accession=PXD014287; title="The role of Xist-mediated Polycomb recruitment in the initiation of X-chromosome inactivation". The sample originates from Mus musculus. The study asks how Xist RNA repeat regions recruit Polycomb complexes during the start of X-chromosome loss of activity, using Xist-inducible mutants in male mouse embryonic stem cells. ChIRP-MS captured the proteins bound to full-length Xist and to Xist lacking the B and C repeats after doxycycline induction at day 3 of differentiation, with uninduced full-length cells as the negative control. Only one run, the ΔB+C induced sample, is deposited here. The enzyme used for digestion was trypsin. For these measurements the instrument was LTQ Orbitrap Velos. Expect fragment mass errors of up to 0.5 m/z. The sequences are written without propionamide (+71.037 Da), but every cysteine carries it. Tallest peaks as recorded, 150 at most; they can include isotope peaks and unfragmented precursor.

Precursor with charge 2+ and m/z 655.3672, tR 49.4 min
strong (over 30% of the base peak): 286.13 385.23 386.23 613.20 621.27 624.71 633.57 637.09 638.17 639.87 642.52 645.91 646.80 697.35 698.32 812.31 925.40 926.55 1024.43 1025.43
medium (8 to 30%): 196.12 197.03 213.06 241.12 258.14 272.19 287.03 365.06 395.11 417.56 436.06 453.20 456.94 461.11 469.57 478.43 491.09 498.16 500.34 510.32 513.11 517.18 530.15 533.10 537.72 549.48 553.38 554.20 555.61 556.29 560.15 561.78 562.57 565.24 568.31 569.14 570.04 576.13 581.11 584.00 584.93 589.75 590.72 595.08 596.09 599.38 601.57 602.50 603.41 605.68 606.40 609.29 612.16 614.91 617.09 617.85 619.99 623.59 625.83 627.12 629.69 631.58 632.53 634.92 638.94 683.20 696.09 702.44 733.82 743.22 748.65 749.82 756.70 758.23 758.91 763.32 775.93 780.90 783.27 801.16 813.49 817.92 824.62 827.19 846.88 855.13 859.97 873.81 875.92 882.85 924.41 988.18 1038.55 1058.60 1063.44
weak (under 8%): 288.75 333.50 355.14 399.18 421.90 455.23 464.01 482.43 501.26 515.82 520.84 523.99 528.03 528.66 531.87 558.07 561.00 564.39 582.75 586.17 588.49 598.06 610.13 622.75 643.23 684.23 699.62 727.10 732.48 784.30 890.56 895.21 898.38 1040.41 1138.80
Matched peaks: y2 272.19; y6 697.35; y7 812.31; y8 925.40; y9 1024.43; b2 286.13; b3 385.23; b4 498.16; b5 613.20; b8 924.41; b9 1038.55; a2 258.14; precursor-H2O++ 645.91; y6 isotope 698.32; y7 isotope 813.49; y8 isotope 926.55; y9 isotope 1025.43
Best candidate: WVVIDPTINPR, 99%
Mods: none
Theoretical neutral mass: 1308.7190 Da
Error: +0.6 ppm
Explained intensity: 28%
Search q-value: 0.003
Source protein: Acetyl-CoA carboxylase 1 (Acaca, Q5SWU9)
Protein positions: 2092-2102
Taxon: Mus musculus
Specificity: one end was not made by the enzyme